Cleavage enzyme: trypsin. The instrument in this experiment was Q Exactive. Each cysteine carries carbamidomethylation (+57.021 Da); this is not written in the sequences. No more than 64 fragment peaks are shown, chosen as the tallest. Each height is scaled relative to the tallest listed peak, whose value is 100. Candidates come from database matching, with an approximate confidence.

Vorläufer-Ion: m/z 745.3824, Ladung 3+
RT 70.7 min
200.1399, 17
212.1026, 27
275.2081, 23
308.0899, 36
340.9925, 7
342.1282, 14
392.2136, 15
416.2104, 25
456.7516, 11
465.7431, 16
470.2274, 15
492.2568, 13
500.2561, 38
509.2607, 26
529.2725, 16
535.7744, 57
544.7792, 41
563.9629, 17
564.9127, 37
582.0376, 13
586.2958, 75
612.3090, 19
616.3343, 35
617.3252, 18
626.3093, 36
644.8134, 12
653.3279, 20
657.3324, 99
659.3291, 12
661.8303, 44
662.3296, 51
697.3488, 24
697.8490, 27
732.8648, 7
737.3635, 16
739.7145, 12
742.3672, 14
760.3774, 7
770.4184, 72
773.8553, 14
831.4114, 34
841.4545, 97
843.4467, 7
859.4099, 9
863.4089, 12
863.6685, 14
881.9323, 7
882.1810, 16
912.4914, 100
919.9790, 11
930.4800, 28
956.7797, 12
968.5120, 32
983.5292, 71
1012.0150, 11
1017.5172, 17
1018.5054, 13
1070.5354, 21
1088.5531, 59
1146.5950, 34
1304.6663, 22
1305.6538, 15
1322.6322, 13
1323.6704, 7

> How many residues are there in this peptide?
Residues: 23.

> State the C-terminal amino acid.
Lysine, written K.

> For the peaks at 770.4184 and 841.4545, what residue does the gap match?
The match is alanine (A): gap 71.0361, residue mass 71.0371.

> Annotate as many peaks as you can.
{"y4": 392.2136, "y5": 529.2725, "y6": 586.2958, "y7": 657.3324, "y8": 770.4184, "y9": 841.4545, "y10": 912.4914, "y10^2+": 456.7516, "y11": 983.5292, "y12": 1146.5950, "y14": 1304.6663, "y19^2+": 919.9790, "y20^2+": 968.5120, "y21^2+": 1012.0150, "b2": 212.1026, "b7": 760.3774, "b8": 831.4114, "b8^2+": 416.2104, "b9": 930.4800, "b9^2+": 465.7431, "b10": 1017.5172, "b10^2+": 509.2607, "b11": 1088.5531, "b11^2+": 544.7792, "b12^2+": 626.3093, "b13^2+": 661.8303, "b14^2+": 697.3488, "b15^2+": 732.8648, "y2-18": 200.1399, "b7-18": 742.3672, "b10-18^2+": 500.2561, "b11-18": 1070.5354, "b11-18^2+": 535.7744, "precursor-17^3+": 739.7145, "b13^2+ M+1": 662.3296, "b14^2+ M+1": 697.8490}

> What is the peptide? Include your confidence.
NPSPHNLAVSAYAAALAGHSSAK (prob. 99%)

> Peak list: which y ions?
y4, y5, y6, y7, y8, y9, y10, y11, y12, y14, y19, y20 and y21.